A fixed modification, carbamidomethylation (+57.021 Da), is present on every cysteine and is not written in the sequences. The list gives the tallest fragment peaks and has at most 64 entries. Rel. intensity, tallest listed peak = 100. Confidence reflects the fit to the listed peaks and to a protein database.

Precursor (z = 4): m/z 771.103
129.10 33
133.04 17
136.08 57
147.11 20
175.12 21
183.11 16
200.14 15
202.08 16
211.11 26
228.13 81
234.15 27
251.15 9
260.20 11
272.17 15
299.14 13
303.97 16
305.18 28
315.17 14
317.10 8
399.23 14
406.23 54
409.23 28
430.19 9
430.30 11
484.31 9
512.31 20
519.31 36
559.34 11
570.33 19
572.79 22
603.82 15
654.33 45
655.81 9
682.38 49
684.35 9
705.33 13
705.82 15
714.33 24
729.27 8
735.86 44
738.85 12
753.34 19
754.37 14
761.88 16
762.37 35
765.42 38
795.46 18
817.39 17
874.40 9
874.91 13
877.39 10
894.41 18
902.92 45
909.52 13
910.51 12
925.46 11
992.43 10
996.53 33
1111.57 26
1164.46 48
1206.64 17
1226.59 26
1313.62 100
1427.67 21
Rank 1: KVCYYYDGDIGNYYYGQGHPMKPHR
Posterior probability: 0.99
PTMs: only the fixed ones; Molecular formula: C140H193N37O39S2; Protein: Histone deacetylase 2 (HDAC2, Q92769); Organism: Homo sapiens
Annotation: {"133.04": "imm C(cam)", "136.08": "imm Y", "175.12": "y1", "409.23": "y3", "430.19": "b6-18(2+)", "572.79": "y10(2+)", "654.33": "y11(2+)", "714.33": "b5", "735.86": "y12(2+)", "765.42": "y6", "817.39": "y13(2+)", "874.40": "y14(2+)", "877.39": "b6", "894.41": "y15-17(2+)", "902.92": "y15(2+)", "992.43": "b7", "1164.46": "b9"}
Probable second peptide in the scan: INSDDSNLYLTASK [z=2] - y1 147.11, b2 228.13, y2 234.15, y3 305.18, b3 315.17, y4 406.23, y5 519.31, y6 682.38, y7 795.46, y9 996.53, y10 1111.57, y11 1226.59, y12 1313.62, y13 1427.67

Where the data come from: The sample analysed here came from Homo sapiens. The sample: strain: RD cell line; EV-A71 strain H; material: cells; medium: DMEM with 2% FBS; treatment: EV-A71 infection + Pien Tze Huang; dose: 20 µg/mL Pien Tze Huang; MOI 0.01; time: 24 h. The protein sample was treated with trypsin for digestion. Acquisition: HCD on Q Exactive HF.